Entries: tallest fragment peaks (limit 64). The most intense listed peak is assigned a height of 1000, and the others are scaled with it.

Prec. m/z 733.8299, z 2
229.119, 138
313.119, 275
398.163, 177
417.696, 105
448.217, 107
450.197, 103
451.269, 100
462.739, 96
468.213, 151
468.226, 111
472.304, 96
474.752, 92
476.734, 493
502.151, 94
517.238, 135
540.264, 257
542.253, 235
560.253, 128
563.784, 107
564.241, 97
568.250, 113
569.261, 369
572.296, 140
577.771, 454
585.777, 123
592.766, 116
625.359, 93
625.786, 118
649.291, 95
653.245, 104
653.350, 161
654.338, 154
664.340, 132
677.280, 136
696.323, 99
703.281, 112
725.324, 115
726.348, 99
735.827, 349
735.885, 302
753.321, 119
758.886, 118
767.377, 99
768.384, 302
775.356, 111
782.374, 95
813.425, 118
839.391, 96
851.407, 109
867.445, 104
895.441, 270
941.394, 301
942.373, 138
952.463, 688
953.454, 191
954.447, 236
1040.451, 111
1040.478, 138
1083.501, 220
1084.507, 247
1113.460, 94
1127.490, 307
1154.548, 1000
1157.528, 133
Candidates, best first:
* AMTHVINQGMAMY, very high, 99%
Modified residues: none
Monoisotopic mass: 1465.6516 Da
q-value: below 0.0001
Observed mass: 1465.645 Da
Cleavage: one end was not made by the enzyme
Labelled peaks: 313.12 = y2, 540.26 = b5, 653.35 = b6, 767.38 = b7, 895.44 = b8, 448.22 = b8++, 952.46 = b9, 476.73 = b9++, 1083.50 = b10, 542.25 = b10++, 1154.55 = b11, 577.77 = b11++, 468.23 = b9-NH3++, 569.26 = b11-NH3++, 867.45 = a8, 725.32 = precursor-NH3++, 1084.51 = b10 isotope

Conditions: The origin of the sample is Homo sapiens. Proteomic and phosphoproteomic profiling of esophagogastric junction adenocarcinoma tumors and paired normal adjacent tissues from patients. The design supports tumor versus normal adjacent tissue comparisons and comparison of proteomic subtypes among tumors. Enzymatic digestion was performed using trypsin. Run on autoflex.